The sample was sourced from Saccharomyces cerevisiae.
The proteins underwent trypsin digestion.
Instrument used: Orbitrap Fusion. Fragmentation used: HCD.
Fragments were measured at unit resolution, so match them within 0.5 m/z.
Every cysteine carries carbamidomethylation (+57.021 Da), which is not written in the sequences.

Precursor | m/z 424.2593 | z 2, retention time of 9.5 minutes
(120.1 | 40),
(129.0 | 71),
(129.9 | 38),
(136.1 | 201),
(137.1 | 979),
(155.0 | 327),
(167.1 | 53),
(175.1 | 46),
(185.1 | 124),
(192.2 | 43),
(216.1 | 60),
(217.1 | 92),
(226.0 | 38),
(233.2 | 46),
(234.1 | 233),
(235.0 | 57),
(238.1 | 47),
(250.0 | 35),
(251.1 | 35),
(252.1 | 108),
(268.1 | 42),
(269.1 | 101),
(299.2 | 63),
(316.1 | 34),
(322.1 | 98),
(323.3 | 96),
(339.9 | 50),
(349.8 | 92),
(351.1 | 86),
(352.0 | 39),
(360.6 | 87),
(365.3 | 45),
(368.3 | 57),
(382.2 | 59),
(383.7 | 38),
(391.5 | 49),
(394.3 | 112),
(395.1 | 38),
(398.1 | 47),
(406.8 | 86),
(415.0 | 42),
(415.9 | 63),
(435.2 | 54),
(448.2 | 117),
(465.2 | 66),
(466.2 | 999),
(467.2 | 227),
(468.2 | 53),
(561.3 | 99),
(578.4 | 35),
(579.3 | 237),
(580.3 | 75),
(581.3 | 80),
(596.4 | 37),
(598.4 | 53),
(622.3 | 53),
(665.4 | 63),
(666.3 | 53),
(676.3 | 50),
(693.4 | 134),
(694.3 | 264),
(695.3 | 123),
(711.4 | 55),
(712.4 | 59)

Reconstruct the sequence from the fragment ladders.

The precursor, m/z 424.2593 with charge state 2+, has neutral mass 846.504 Da.

Starting from water plus a proton (19.018), the y series reads from the C-terminus:
y? 155.0: +136.0 = a stretch of undetermined residues
y? 269.1: +114.1 = N
y? 382.2: +113.1 = L/I
Gap from the last y ion to MH+: 465.3 = a stretch of undetermined residues

b series, read from the N-terminus, beginning at a proton (1.007):
b? 238.1: +237.1 = a stretch of undetermined residues
b? 351.1: +113.0 = L/I
b? 466.2: +115.1 = D
b? 579.3: +113.1 = L/I
b? 693.4: +114.1 = N
What is left from the last b ion to MH+ less water: 136.1 = a stretch of undetermined residues

Combined: [237.1 Da]LDLN[136.0 Da]. These steps give only the mass of each gap. Read L as L or I.

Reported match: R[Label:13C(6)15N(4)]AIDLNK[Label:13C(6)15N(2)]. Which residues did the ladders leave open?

- R[Label:13C(6)15N(4)]A: calculated 237.146, observed 237.1
- K[Label:13C(6)15N(2)]: calculated 136.109, observed 136.0
Whole peptide: calculated 846.504 Da, measured 846.504.

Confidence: 99%
Peak labels: 137.1 -> y1-H2O, 155.0 -> y1, 238.1 -> b2, 251.1 -> y2-H2O, 252.1 -> y2-NH3, 269.1 -> y2, 351.1 -> b3, 365.3 -> y3-NH3, 382.2 -> y3, 448.2 -> b4-H2O, 466.2 -> b4, 467.2 -> b4 isotope, 561.3 -> b5-H2O, 579.3 -> b5, 580.3 -> b5 isotope, 665.4 -> a6, 676.3 -> b6-NH3, 693.4 -> b6